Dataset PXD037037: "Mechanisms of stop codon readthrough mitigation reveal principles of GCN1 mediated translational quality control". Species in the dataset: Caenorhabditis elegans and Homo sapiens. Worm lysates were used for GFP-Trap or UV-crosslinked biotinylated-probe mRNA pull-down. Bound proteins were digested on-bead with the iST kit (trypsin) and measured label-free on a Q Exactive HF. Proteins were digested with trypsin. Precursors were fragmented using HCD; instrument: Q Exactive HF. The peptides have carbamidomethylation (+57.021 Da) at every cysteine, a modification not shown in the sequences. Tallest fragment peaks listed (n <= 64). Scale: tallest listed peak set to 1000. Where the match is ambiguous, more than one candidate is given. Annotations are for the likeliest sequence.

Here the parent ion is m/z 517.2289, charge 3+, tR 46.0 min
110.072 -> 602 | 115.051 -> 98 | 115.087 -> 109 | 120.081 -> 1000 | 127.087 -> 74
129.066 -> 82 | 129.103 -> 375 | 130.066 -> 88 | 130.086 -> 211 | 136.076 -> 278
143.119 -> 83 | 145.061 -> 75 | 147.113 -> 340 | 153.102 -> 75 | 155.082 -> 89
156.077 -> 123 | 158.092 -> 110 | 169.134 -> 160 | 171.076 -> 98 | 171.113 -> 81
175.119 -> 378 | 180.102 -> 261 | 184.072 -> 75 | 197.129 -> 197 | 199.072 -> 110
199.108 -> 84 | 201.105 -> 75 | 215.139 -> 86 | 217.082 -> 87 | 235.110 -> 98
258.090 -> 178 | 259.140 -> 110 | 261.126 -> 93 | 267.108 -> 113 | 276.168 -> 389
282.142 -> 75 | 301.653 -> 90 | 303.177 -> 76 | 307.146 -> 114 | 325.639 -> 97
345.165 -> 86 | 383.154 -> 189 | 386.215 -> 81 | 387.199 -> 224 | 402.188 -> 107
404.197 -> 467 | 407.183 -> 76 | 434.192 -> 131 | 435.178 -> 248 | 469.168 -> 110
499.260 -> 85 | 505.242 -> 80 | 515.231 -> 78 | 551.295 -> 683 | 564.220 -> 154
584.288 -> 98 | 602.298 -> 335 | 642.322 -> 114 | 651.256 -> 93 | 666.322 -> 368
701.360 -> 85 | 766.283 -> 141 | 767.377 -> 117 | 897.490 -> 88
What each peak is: 110.072 = imm. H, 120.081 = imm. F, 158.092 = y1-NH3, 175.119 = y1, 199.072 = internal ES-H2O, 217.082 = internal ES, 259.140 = y2-NH3, 267.108 = internal HE, 276.168 = y2, 325.639 = b5-H2O 2+, 383.154 = b6-H2O 2+, 386.215 = y3-H2O, 387.199 = y3-NH3, 434.192 = b3-H2O, 435.178 = b3-NH3, 469.168 = internal HESD, 551.295 = y4, 564.220 = b4-NH3, 651.256 = b5-NH3, 666.322 = y5, 766.283 = b6-NH3, 767.377 = y6
Peptide call: QWHESDTDFQTR (0.90)
Mods: none; Formula: C66H92N20O24; Mass error: +3.6 ppm; Share of listed intensity explained: 50%; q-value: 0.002; Species: Caenorhabditis elegans; Neutral mass: 1548.665 Da; Order not shown by the fragments: Q1-D6, F9-Q10